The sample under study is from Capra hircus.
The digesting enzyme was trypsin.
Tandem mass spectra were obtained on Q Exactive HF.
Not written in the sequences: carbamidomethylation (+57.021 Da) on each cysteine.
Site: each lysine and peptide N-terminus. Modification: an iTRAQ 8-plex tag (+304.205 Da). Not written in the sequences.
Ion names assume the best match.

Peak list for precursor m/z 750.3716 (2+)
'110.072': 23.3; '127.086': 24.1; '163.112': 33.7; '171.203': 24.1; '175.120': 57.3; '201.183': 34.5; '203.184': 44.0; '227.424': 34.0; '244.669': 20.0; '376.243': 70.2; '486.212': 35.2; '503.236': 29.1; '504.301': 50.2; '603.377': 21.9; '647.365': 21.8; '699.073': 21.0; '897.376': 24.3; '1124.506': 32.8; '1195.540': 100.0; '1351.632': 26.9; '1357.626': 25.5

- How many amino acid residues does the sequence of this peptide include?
  Number of residues: 10.

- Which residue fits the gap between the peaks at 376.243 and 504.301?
  The residue matching the gap of 128.058 is glutamine (Q), residue mass 128.059.

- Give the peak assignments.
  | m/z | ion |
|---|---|
| 175.120 | y1 +R |
| 503.236 | y4 +PAC |
| 897.376 | y7 +FSC |
| 1124.506 | y9 +QV |
| 376.243 | b1 +A |
| 504.301 | b2 +Q |
| 603.377 | b3 +V |
| 486.212 | y4-NH3 |

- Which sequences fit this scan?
  AQVFSCPACR
Certainty: 0.98
Also possible: -

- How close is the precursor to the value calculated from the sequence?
  The m/z calculates to 750.3737, so the error is -2.7 ppm.

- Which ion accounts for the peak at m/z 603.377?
  The ion at m/z 603.377 is b3, corresponding to the first 3 residues (AQV), charge 1+.

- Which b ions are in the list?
  b1, b2 and b3.

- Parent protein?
  E3 ubiquitin-protein ligase UHRF (UHRF2, A0A452EPR0), residues 763 to 772 (not unique: other genes encoding it, 3).